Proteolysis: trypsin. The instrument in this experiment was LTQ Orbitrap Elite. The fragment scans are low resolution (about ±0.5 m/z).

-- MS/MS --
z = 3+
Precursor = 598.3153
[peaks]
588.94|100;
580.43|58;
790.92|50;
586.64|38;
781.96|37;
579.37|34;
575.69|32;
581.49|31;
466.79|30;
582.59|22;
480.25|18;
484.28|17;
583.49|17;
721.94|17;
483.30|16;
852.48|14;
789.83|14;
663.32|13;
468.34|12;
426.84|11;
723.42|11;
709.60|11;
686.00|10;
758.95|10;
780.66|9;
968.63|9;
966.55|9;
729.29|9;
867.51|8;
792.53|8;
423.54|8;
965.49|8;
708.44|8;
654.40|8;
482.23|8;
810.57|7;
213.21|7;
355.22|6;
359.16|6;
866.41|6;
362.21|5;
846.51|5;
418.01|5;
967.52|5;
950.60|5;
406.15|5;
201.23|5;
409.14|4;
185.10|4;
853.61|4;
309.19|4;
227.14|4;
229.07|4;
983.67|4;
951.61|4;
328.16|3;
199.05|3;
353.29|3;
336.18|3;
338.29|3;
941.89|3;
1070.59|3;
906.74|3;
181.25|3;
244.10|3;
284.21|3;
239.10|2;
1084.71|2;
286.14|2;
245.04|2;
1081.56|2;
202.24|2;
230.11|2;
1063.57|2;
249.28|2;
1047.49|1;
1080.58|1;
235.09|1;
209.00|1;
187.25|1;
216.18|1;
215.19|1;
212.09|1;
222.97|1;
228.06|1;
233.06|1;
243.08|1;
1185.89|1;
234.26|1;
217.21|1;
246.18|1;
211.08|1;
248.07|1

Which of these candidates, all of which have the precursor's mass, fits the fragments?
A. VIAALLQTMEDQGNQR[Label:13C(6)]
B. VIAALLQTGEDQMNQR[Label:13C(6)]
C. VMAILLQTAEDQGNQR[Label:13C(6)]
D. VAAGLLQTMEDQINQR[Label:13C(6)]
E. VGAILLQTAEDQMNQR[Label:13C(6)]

Option A, VIAALLQTMEDQGNQR[Label:13C(6)]. The number of matched b and y ions is 23 for A, 16 for B, 13 for C, 4 for D and 6 for E.

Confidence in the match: 99%
Ion assignments:
181.25 y1
213.21 b2
284.21 b3
309.19 y2
355.22 b4
362.21 y6++
426.84 y7++
468.34 b5
480.25 y4
483.30 y8-H2O++
654.40 y11-H2O++
663.32 y11++
686.00 b13++
709.60 b7
723.42 y6
781.96 y14-H2O++
790.92 y14++
792.53 b8-H2O
810.57 b8
852.48 y7
853.61 y7 isotope
965.49 y8-H2O
1070.59 b10